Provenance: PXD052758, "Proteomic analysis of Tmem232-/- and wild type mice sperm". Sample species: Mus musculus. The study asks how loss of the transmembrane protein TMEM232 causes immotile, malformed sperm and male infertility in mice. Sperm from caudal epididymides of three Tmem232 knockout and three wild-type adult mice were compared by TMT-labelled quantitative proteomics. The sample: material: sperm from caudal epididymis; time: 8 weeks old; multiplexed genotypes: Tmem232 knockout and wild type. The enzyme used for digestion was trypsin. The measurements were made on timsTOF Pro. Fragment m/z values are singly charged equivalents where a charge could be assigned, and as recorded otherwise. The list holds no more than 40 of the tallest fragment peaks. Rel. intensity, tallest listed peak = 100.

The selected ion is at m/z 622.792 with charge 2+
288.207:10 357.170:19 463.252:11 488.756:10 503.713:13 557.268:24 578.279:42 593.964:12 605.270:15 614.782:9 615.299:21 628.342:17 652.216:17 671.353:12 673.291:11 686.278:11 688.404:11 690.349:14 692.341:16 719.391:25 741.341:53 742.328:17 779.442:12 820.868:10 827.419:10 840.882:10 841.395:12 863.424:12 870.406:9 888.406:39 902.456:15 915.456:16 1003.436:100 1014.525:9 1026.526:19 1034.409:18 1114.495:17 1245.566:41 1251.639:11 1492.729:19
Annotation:
y5: 463.25
y6: 578.28
y7: 741.34
y8: 888.41
y9: 1003.44
b3: 357.17
y8-18: 870.41
Candidate sequences:
- LQDFYDSTAGK [very strong, 99%]
Modifications: none
Formula: C55H81N13O20
Cleavages seen: 5 of 10
Species: Mus musculus
Residues whose order the peaks leave open: L1-Q2, S7-K11